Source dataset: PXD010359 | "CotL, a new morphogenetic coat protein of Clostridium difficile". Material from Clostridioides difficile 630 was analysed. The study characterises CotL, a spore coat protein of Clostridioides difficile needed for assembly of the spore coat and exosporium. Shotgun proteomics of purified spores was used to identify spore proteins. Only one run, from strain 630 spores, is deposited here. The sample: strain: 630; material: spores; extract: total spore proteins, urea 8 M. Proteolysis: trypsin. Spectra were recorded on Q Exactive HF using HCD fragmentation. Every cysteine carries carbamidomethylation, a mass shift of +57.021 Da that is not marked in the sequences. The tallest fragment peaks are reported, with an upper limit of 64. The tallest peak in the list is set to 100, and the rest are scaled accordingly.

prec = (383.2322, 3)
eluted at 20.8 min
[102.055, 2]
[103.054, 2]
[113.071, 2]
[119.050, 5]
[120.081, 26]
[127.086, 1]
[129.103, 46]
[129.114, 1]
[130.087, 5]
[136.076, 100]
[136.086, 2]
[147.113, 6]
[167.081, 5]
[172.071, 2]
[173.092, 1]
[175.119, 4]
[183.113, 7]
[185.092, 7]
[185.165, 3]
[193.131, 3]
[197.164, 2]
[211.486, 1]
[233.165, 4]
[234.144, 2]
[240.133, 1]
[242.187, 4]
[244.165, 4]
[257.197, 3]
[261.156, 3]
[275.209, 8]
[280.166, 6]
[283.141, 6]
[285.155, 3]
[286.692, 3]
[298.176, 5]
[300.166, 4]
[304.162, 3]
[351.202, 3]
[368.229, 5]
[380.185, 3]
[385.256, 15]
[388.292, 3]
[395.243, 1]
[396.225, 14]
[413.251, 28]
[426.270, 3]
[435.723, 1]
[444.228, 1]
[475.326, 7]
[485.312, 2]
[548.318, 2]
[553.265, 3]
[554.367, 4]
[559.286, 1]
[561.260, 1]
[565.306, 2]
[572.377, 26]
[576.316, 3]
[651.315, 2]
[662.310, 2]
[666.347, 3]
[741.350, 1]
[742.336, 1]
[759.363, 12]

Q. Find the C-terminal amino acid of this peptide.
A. Lysine, written K.

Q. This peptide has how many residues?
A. Length: 10 residues.

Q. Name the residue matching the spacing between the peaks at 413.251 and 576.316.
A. Observed difference: 163.065. Matching residue: tyrosine (Y). Residue mass: 163.063.

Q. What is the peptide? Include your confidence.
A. KGNIYPSIKK (very strong)

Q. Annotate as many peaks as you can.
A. y(1)-H2O 129.103, y(1)-NH3 130.087, imm. Y 136.076, y(1) 147.113, int(PS-H2O) 167.081, int(GN) 172.071, int(PS) 185.092, int(IK) 242.187, y(2)-H2O 257.197, y(2) 275.209, int(PSI-H2O) 280.166, b(3)-NH3 283.141, int(GNI) 285.155, y(5)²⁺ 286.692, int(PSI) 298.176, b(3) 300.166, y(6)²⁺ 368.229, a(4) 385.256, y(3) 388.292, b(4)-H2O 395.243, b(4)-NH3 396.225, b(4) 413.251, int(PSIK) 426.270, y(4) 475.326, a(5) 548.318, y(5)-H2O 554.367, b(5)-NH3 559.286, y(5) 572.377, b(5) 576.316

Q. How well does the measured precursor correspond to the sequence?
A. Against the calculated m/z of 383.2326, the error is -1.2 ppm.

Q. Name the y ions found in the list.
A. y1, y2, y3, y4, y5 and y6.

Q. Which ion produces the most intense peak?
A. The peak at m/z 136.076 belongs to imm. Y, i.e. the immonium ion of tyrosine.